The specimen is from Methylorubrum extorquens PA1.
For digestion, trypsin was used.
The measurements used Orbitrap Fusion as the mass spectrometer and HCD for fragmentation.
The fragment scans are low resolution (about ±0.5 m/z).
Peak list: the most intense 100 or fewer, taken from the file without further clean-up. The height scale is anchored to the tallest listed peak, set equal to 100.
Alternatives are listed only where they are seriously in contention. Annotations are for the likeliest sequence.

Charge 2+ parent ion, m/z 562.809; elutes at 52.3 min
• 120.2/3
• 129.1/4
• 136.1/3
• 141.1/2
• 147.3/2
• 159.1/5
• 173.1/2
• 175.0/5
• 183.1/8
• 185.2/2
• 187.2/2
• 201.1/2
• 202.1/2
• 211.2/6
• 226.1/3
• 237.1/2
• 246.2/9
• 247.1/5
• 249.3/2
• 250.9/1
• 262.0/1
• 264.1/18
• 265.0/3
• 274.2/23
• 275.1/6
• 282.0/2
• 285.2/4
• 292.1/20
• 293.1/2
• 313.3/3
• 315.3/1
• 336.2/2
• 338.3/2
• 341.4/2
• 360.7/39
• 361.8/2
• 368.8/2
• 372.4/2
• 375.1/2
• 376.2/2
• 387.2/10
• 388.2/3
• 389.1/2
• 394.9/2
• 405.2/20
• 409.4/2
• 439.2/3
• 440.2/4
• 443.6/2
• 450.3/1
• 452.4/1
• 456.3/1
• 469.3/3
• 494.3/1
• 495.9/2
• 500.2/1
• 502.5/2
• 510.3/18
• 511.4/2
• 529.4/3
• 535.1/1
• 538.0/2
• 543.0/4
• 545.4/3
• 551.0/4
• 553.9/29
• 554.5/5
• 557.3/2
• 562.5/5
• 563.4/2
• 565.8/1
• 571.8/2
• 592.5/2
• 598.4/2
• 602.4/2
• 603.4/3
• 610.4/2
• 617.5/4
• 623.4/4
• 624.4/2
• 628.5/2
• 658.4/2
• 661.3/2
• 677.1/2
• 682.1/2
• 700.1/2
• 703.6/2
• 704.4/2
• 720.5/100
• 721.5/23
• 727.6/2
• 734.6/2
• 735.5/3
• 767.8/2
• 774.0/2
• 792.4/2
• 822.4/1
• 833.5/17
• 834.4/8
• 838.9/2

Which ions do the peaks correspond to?
- y3 +TYR, 439.2
- y4 +A, 510.3
- y5 +L, 623.4
- y6 +P, 720.5
- y6(2+), 360.7
- y7 +I, 833.5
- b2 +QY, 292.1
- b3 +I, 405.2
- b2-H2O, 274.2
- b3-H2O, 387.2
- b5-NH3, 598.4
- a2, 264.1
- precursor-H2O(2+), 553.9
- immonium Y, 136.1
- y4 13C, 511.4
- y5 13C, 624.4
- y6 13C, 721.5
- y7 13C, 834.4

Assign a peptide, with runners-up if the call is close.
QYIPLATYR - 99%

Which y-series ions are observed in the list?
y3, y4, y5, y6 and y7.